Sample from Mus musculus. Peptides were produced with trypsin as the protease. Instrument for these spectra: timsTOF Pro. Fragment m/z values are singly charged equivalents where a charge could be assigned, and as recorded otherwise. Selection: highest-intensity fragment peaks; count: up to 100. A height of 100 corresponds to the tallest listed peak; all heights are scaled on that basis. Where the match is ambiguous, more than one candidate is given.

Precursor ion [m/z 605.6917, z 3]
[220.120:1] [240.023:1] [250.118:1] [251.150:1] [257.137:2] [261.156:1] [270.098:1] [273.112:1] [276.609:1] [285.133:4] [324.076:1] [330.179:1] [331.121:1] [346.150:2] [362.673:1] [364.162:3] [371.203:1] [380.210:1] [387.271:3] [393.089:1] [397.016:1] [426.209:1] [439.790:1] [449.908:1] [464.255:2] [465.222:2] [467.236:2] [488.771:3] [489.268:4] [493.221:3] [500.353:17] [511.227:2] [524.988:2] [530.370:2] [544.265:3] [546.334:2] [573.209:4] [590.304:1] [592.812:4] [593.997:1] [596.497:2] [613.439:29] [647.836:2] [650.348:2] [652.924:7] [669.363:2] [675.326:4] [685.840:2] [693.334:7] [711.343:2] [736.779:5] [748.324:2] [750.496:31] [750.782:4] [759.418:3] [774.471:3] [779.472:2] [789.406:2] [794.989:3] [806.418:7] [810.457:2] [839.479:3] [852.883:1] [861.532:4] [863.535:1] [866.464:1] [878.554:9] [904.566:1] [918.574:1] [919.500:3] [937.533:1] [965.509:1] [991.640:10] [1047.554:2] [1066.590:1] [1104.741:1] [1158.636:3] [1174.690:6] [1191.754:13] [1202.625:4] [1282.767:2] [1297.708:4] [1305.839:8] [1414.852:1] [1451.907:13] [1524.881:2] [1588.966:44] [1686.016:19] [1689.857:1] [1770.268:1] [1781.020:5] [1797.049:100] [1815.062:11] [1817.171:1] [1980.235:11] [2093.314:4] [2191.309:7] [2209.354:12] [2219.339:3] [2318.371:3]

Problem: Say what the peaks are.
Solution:
* 387.27 = y3
* 500.35 = y4
* 613.44 = y5
* 750.50 = y6
* 878.55 = y7
* 991.64 = y8
* 1191.75 = y10
* 652.92 = y11^2
* 1451.91 = y12
* 1588.97 = y13
* 794.99 = y13^2
* 1686.02 = y14
* 364.16 = b3
* 511.23 = b4
* 711.34 = b6
* 1202.63 = b10
* 861.53 = y7-NH3
* 346.15 = b3-H2O
* 493.22 = b4-H2O
* 693.33 = b6-H2O
* 806.42 = b7-H2O
* 919.50 = b8-H2O
* 1047.55 = b9-H2O
* 592.81 = b10-H2O^2
* 1297.71 = b11-H2O
* 1815.06 = precursor
* 251.15 = internal HL
* 285.13 = internal HF

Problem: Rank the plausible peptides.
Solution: EPHFLSILQHLLLVR
Probability: 0.99

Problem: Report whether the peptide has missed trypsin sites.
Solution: Zero missed sites.

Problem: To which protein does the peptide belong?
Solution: Protein diaphanous homolog 1 (Diaph1, O08808), residues 398 to 412.

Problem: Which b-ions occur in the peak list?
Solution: b3, b4, b6 and b10.

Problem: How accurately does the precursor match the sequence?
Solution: The mass error is -1.9 ppm, as the calculated m/z is 605.6928.